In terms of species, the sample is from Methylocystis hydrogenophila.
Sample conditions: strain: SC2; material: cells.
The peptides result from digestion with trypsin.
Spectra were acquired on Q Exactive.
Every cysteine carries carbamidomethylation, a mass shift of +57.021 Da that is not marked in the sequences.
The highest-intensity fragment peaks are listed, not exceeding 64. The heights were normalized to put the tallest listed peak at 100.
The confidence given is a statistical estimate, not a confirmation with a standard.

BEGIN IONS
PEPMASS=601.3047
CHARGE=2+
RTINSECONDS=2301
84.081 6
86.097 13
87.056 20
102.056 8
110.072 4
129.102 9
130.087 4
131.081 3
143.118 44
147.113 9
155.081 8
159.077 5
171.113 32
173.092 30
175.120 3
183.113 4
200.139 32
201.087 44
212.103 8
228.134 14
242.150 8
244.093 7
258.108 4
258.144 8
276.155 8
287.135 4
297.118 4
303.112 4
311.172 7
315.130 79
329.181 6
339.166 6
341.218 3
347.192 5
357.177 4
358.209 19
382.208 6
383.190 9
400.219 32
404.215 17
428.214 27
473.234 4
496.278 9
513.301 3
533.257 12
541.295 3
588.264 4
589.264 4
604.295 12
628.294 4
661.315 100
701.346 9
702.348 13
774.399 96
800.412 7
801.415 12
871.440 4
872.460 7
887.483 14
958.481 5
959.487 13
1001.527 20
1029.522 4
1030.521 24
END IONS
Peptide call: AENIIGAEGAEK, 50%; AENILGAEGAEK, 50%
The sequence fits with Ile and with Leu.
Precursor neutral mass: 1200.595 Da
Assigned peaks, taking the likeliest candidate: 84.081 = K-NH3 immonium, 86.097 = L/I immonium, 87.056 = N immonium, 102.056 = E immonium, 129.102 = y_1-H2O, 130.087 = y_1-NH3, 143.118 = int IG-CO, 147.113 = y_1, 171.113 = int IG, 173.092 = a_2, 200.139 = int NI-CO, 201.087 = b_2, 228.134 = int NI, 242.150 = int IGA, 244.093 = int EN, 258.108 = int GAE, 258.144 = y_2-H2O, 276.155 = y_2, 287.135 = a_3, 297.118 = b_3-H2O, 315.130 = b_3, 329.181 = y_3-H2O, 339.166 = int ENI-H2O, 341.218 = int NII, 347.192 = y_3, 357.177 = int ENI, 400.219 = a_4, 404.215 = y_4, 428.214 = b_4, 513.301 = a_5, 533.257 = y_5, 541.295 = b_5, 604.295 = y_6, 661.315 = y_7, 774.399 = y_8, 887.483 = y_9, 1001.527 = y_10